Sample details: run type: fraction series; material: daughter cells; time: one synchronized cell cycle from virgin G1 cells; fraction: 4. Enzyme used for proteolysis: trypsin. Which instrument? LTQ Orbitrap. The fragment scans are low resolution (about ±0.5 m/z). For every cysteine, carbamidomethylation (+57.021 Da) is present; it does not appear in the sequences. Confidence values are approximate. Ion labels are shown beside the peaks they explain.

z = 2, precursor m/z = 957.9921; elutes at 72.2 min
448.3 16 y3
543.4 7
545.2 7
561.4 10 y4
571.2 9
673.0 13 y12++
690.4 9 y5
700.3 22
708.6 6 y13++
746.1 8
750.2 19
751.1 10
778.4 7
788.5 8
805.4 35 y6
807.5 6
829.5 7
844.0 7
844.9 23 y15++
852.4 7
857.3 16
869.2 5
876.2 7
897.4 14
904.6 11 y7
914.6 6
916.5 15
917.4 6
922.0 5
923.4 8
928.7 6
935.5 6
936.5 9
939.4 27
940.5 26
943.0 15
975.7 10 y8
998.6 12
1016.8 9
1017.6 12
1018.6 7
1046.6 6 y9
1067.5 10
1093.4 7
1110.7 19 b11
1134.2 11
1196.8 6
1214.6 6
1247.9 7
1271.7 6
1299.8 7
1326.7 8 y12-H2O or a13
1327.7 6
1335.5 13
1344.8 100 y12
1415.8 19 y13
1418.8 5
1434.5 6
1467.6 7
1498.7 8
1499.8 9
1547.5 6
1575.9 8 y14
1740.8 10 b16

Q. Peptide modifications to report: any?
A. No modification to report.

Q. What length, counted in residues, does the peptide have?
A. Number of residues: 17.

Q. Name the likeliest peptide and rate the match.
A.
1. ILICAPSNAAVDEICLR | confident

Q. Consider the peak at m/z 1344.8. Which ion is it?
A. It is y12 at m/z 1344.8: the last 12 residues (PSNAAVDEICLR), charge 1+.

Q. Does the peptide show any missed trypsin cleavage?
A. No missed cleavages.